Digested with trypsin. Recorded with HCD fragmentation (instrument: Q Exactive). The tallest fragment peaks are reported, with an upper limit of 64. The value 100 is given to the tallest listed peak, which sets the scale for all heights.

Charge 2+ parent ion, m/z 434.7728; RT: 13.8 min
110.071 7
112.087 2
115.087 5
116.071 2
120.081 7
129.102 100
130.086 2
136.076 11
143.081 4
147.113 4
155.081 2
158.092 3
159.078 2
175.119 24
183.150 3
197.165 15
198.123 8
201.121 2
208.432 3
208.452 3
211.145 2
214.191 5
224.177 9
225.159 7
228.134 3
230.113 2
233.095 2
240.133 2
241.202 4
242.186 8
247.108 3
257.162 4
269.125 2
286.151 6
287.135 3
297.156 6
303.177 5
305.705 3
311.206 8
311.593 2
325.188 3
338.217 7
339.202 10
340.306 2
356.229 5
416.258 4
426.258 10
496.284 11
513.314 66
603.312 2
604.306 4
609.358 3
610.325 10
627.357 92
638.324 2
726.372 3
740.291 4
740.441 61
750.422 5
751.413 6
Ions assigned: 175.119 y1 +R; 303.177 y2 +Q; 416.258 y3 +L; 513.314 y4 +P; 257.162 y4(2+); 627.357 y5 +N; 740.441 y6 +L; 242.186 b2 +KL; 356.229 b3 +N; 158.092 y1-NH3; 286.151 y2-NH3; 496.284 y4-NH3; 610.325 y5-NH3; 224.177 b2-H2O; 225.159 b2-NH3; 338.217 b3-H2O; 339.202 b3-NH3; 214.191 a2; 426.258 precursor-NH3(2+); 183.150 int. PL-CO; 211.145 int. PL; 228.134 int. LN; 325.188 int. LNP; 112.087 R-NH3 immonium
Leading candidate: KLNPLQR 99%
Mods: none | Elemental formula: C38H69N13O10 | Theoretical neutral mass: 867.5290 Da | Precursor error: +2.3 ppm | Matched intensity: 60% | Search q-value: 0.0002 | Observed mass: 867.531 Da | Residues whose order the peaks leave open: none